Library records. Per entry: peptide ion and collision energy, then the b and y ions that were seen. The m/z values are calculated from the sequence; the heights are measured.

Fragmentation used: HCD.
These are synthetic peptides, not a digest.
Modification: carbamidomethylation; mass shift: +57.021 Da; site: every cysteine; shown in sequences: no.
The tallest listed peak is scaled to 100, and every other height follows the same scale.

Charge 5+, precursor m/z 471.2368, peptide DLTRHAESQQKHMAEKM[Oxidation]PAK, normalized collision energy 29
881.918, 6.7 = b15^2 / 679.991, 6.7 = b17^3 / 647.829, 13.3 = b11^2 / 630.979, 26.7 = b16^3 / 623.326, 20.0 = b5 / 593.807, 6.7 = y10^2 / 588.281, 13.3 = b15^3 / 583.781, 13.3 = b10^2 / 577.284, 26.7 = y15^3 / 553.604, 13.3 = y14^3 /
545.267, 26.7 = b14^3 / 529.760, 40.0 = y9^2 / 519.752, 20.0 = b9^2 / 510.590, 13.3 = y13^3 / 486.267, 13.3 = b4 / 477.908, 13.3 = b12^3 / 462.238, 20.0 = y4 / 461.230, 13.3 = y8^2 / 455.723, 13.3 = b8^2 / 412.206, 20.0 = b7^2 /
353.509, 13.3 = y9^3 / 347.685, 13.3 = b6^2 / 315.203, 100.0 = y3 / 312.167, 26.7 = b5^2 / 229.118, 13.3 = b2 / 218.150, 20.0 = y2 / 158.105, 13.3 = y3^2 / 147.113, 53.3 = y1

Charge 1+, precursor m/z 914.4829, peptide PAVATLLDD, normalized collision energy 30
781.445, 13.0 = b8 / 666.419, 13.0 = b7 / 647.325, 1.0 = y6 / 576.288, 5.0 = y5 / 553.334, 43.0 = b6 / 475.240, 4.0 = y4 / 440.250, 53.0 = b5 / 362.156, 10.0 = y3 / 339.203, 60.0 = b4 / 268.166, 100.0 = b3 /
249.072, 2.0 = y2 / 169.097, 47.0 = b2

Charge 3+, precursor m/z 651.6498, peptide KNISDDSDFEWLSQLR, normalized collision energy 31
1337.564, 7.0 = b11 / 1151.485, 39.0 = b10 / 1078.568, 4.0 = y8 / 1022.443, 17.0 = b9 / 931.500, 18.0 = y7 / 875.374, 40.0 = b8 / 802.457, 60.0 = y6 / 760.347, 3.0 = b7 / 673.315, 6.0 = b6 / 669.286, 3.0 = b11^2 /
616.378, 69.0 = y5 / 558.288, 5.0 = b5 / 503.294, 100.0 = y4 / 443.261, 3.0 = b4 / 416.262, 11.0 = y3 / 401.732, 4.0 = y6^2 / 356.229, 5.0 = b3 / 288.203, 9.0 = y2 / 175.119, 10.0 = y1

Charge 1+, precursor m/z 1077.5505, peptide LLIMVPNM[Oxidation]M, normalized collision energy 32
607.258, 9.0 = y5 / 570.368, 2.0 = b5 / 508.189, 100.0 = y4 / 471.300, 11.0 = b4 / 411.137, 18.0 = y3 / 340.259, 42.0 = b3 / 297.094, 26.0 = y2 / 227.175, 27.0 = b2

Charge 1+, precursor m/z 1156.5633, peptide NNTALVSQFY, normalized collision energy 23
975.489, 100.0 = b9 / 928.477, 6.0 = y8 / 828.421, 35.0 = b8 / 827.430, 8.0 = y7 / 756.393, 19.0 = y6 / 700.362, 25.0 = b7 / 643.309, 18.0 = y5 / 613.330, 91.0 = b6 / 544.240, 6.0 = y4 / 514.262, 56.0 = b5 /
457.208, 5.0 = y3 / 401.178, 18.0 = b4 / 330.141, 5.0 = b3 / 229.093, 3.0 = b2

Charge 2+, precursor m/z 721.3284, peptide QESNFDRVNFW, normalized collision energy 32
1313.591, 16.0 = y10 / 1237.560, 13.0 = b10 / 1184.548, 100.0 = y9 / 1097.516, 23.0 = y8 / 1090.491, 24.0 = b9 / 983.473, 33.0 = y7 / 976.448, 10.0 = b8 / 877.380, 9.0 = b7 / 836.405, 35.0 = y6 / 721.378, 86.0 = y5 /
619.283, 11.0 = b10^2 / 352.166, 34.0 = y2 / 345.140, 5.0 = b3 / 258.108, 26.0 = b2 / 205.097, 70.0 = y1

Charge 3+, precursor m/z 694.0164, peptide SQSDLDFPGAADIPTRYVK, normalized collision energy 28
1287.706, 10.0 = y12 / 1190.653, 3.0 = y11 / 1062.594, 4.0 = y9 / 991.557, 4.0 = y8 / 932.976, 100.0 = y17^2 / 889.460, 23.0 = y16^2 / 876.530, 9.0 = y7 / 831.946, 22.0 = y15^2 / 793.336, 2.0 = b7 / 775.404, 30.0 = y14^2 /
763.446, 21.0 = y6 / 717.891, 35.0 = y13^2 / 646.268, 2.0 = b6 / 644.356, 49.0 = y12^2 / 595.830, 2.0 = y11^2 / 531.241, 2.0 = b5 / 438.769, 3.0 = y7^2 / 418.157, 4.0 = b4 / 382.227, 4.0 = y6^2 / 303.130, 6.0 = b3 /
216.098, 47.0 = b2 / 147.113, 3.0 = y1

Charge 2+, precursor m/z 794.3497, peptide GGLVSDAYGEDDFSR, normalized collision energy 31
1360.565, 8.0 = y12 / 1261.497, 92.0 = y11 / 1174.465, 30.0 = y10 / 1059.438, 45.0 = y9 / 988.401, 57.0 = y8 / 825.337, 73.0 = y7 / 768.316, 9.0 = y6 / 763.362, 1.0 = b8 / 639.273, 16.0 = y5 / 600.299, 4.0 = b7 /
529.262, 2.0 = b6 / 524.246, 23.0 = y4 / 494.704, 1.0 = y8^2 / 414.235, 4.0 = b5 / 409.219, 29.0 = y3 / 327.203, 13.0 = b4 / 262.151, 6.0 = y2 / 228.134, 100.0 = b3 / 175.119, 8.0 = y1

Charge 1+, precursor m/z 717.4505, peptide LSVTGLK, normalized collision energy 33
604.366, 25.0 = y6 / 571.345, 9.0 = b6 / 517.334, 34.0 = y5 / 458.261, 26.0 = b5 / 418.266, 100.0 = y4 / 401.239, 10.0 = b4 / 317.218, 70.0 = y3 / 300.192, 4.0 = b3 / 260.197, 24.0 = y2 / 201.123, 29.0 = b2 /
147.113, 34.0 = y1